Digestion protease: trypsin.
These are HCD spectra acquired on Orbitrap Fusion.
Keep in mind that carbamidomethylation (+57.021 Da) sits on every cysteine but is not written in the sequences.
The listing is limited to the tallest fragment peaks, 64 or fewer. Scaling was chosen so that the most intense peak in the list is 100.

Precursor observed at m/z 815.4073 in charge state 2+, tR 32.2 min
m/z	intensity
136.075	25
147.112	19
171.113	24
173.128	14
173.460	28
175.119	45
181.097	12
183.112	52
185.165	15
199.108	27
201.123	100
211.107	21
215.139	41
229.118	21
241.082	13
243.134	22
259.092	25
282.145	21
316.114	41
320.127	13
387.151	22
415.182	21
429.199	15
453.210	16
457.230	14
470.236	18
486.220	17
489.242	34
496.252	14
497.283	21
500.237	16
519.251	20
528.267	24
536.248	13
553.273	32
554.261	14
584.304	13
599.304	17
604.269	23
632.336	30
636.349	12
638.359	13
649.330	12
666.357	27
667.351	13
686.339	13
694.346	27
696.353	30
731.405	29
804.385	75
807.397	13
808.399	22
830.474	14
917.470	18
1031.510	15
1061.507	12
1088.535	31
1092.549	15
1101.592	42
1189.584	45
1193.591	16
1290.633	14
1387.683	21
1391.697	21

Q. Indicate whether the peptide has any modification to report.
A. The answer is no.

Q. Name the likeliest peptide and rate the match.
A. IEPTTGNISIDANER (0.99)

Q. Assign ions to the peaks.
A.
175.119: y1
215.139: a2
243.134: b2
429.199: EPTT internal
489.242: y4
584.304: PTTGNI internal
599.304: b6
604.269: y5
694.346: y13(2+)
804.385: y7
917.470: y8
1031.510: y9
1088.535: y10
1189.584: y11
1290.633: y12
1387.683: y13

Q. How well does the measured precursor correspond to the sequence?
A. The error is -0.3 ppm relative to the theoretical m/z of 815.4076.

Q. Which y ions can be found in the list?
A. y1, y4, y5, y7, y8, y9, y10, y11, y12 and y13.